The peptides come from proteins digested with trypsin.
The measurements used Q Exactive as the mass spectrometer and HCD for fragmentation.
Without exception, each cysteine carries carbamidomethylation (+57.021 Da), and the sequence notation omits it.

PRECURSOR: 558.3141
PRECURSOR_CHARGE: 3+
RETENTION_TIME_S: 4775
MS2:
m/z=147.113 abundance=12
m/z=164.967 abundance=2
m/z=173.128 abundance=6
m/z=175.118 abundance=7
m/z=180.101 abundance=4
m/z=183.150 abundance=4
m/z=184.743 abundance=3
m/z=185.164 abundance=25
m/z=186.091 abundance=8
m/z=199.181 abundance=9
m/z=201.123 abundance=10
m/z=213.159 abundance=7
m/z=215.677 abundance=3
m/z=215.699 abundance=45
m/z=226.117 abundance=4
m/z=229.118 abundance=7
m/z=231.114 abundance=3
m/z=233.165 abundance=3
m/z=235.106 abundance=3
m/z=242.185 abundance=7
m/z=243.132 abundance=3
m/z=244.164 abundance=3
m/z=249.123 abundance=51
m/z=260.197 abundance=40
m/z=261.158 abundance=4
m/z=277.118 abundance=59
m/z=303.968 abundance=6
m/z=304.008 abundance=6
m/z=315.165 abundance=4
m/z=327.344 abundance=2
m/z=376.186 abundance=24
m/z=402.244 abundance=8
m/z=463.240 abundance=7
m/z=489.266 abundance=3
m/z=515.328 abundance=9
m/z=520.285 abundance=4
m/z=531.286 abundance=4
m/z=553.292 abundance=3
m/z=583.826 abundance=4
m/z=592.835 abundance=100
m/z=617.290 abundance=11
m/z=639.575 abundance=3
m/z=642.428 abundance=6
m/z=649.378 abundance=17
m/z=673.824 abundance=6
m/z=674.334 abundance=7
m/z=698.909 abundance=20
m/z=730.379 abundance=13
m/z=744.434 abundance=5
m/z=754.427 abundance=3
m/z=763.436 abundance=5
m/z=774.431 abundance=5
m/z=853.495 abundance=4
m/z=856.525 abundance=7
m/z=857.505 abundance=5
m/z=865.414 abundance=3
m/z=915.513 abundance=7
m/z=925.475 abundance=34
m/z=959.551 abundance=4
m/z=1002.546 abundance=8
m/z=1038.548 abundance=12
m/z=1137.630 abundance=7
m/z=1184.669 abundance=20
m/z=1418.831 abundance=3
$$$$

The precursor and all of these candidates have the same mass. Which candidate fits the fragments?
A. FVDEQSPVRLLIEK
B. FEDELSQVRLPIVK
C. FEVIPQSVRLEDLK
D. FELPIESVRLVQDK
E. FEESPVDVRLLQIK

C
b and y ions that find a matching peak: 2 for A, 4 for B, 11 for C, 8 for D and 5 for E.

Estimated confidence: firm, 99%
Fragment matches:
- y1, 147.113
- internal VI-CO, 185.164
- internal EV-CO, 201.123
- internal VI, 213.159
- internal PQ, 226.117
- internal EV, 229.118
- y2-H2O, 242.185
- internal LE, 243.132
- a2, 249.123
- y2, 260.197
- b2, 277.118
- internal QSV, 315.165
- b3, 376.186
- b4, 489.266
- b9-NH3^2+, 520.285
- y10-H2O^2+, 583.826
- y10^2+, 592.835
- y11^2+, 649.378
- y12^2+, 698.909
- y13-H2O^2+, 754.427
- y13^2+, 763.436
- y8, 959.551
- y10, 1184.669